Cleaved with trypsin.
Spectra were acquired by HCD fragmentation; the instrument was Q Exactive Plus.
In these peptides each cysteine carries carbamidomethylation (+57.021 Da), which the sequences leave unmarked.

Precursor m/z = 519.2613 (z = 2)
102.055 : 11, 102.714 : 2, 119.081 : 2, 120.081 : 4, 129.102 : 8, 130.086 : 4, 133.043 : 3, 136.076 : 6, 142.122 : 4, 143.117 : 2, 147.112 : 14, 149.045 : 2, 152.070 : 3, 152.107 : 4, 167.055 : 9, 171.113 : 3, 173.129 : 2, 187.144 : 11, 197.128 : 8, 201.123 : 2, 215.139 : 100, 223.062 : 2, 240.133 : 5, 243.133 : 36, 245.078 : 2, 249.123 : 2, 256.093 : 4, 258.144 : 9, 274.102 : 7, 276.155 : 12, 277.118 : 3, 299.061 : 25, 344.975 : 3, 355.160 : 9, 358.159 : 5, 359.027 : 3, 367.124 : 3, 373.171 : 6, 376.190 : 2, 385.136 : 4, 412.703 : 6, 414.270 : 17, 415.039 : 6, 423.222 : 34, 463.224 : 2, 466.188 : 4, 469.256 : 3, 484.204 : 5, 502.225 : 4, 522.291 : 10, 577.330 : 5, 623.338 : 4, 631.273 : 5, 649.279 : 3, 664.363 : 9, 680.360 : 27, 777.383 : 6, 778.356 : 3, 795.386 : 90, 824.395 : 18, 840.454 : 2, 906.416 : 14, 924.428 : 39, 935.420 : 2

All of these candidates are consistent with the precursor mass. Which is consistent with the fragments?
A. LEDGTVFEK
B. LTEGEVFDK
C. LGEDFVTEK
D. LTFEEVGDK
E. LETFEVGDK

LEDGTVFEK, labeled A. b and y ions with a match: 10 for A, 3 for B, 5 for C, 3 for D and 4 for E.

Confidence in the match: very high, 99%
Annotated peaks: 215.139 [a2+], 795.386 [y7+], 924.428 [y8+], 243.133 [b2+], 423.222 [y3+], 680.360 [y6+], 906.416 [y8-H2O+], 147.112 [y1+], 276.155 [y2+], 102.055 [E immonium], 522.291 [y4+], 258.144 [y2-H2O+], 129.102 [y1-H2O+], 274.102 [DGT internal], 777.383 [y7-H2O+], 373.171 [DGTV internal], 358.159 [b3+], 130.086 [y1-NH3+], 256.093 [DGT-H2O internal], 120.081 [F immonium], 623.338 [y5+], 277.118 [FE internal], 778.356 [y7-NH3+], 245.078 [ED internal], 201.123 [TV internal], 249.123 [FE-CO internal], 173.129 [TV-CO internal]